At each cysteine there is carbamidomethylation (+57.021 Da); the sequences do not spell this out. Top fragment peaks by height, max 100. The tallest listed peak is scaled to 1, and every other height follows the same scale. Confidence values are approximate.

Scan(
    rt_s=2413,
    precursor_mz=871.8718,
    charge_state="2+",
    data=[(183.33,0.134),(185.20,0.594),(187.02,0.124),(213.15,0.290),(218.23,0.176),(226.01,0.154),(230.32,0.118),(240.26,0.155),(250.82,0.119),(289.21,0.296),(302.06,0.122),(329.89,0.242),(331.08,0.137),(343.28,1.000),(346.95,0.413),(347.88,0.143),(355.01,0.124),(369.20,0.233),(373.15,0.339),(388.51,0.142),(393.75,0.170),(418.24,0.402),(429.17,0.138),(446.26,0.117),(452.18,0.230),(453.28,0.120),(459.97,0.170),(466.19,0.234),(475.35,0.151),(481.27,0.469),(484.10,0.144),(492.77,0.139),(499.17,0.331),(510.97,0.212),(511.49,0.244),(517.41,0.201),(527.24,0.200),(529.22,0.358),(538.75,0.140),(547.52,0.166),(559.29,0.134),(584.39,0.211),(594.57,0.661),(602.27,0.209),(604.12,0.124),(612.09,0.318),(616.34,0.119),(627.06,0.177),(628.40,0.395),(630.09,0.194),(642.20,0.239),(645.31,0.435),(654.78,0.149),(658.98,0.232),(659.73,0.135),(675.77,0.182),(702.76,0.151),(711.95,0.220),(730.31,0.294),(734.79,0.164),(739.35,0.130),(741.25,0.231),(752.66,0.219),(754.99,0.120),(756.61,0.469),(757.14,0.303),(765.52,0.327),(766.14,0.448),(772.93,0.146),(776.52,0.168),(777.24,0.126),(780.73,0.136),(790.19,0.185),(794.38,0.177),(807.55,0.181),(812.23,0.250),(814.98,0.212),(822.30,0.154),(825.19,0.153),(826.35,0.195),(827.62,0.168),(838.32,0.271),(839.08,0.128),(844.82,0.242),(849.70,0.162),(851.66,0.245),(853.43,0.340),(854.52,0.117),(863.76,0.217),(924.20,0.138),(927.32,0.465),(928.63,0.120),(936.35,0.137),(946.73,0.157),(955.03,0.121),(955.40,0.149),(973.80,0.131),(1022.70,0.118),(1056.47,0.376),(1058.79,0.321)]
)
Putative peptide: VLCGEAGEDAECYAAK - very high
Modified residues: only the fixed ones
Monoisotopic mass: 1741.7287 Da
Precursor mass error: +0.2 ppm
Bond coverage: 12 of 15
Species: Mus musculus
Order taken from the database: V1-L2, G4-E5, A15-K16
Marked peaks:
185.20: a2+
927.32: y8+
766.14: y14++
1056.47: y9+
529.22: y9++
373.15: b3+
612.09: y5+
289.21: y3+
213.15: b2+
812.23: y7+
741.25: y6+
452.18: y4+
602.27: a6+
630.09: b6+
218.23: y2+
559.29: b5+

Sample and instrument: The biological material was derived from Mus musculus. The sample: material: oncogene-expressing (E1A, HRas G12V) mouse embryonic fibroblasts; genotype: control shRNA (Renilla); medium: DMEM with 10% FBS. Enzymatic digestion was performed using trypsin. The measurements used Orbitrap Eclipse as the mass spectrometer and HCD for fragmentation. Fragment masses are of low resolution, good to about 0.5 m/z.